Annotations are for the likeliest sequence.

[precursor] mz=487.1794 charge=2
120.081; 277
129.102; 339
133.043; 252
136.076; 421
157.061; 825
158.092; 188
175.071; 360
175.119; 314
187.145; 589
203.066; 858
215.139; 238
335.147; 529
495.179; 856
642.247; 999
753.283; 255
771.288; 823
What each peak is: 175.119 -> y1+ | 335.147 -> y2+ | 495.179 -> y3+ | 642.247 -> y4+ | 771.288 -> y5+ | 203.066 -> b2+ | 158.092 -> y1-NH3+ | 753.283 -> y5-H2O+ | 175.071 -> a2+ | 120.081 -> Imm-F | 133.043 -> Imm-C(cam)
Candidate: SDEFC[Carbamidomethyl]C[Carbamidomethyl]R
P(correct): 99%
PTMs: carbamidomethylation on C5 and carbamidomethylation on C6 | Chemical formula: C37H56N12O15S2 | Precursor mass error: +1.3 ppm | Intensity explained: 70% | Neutral mass: 972.344 Da | Residues whose order the peaks leave open: S1-D2

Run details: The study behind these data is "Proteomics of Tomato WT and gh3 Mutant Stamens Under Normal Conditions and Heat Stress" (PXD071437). Origin (species): Solanum lycopersicum. Conditions of this sample: strain: Micro-Tom; material: stamens from 10 mm floral buds. The enzyme used for digestion was trypsin. The instrument in this experiment was Q Exactive.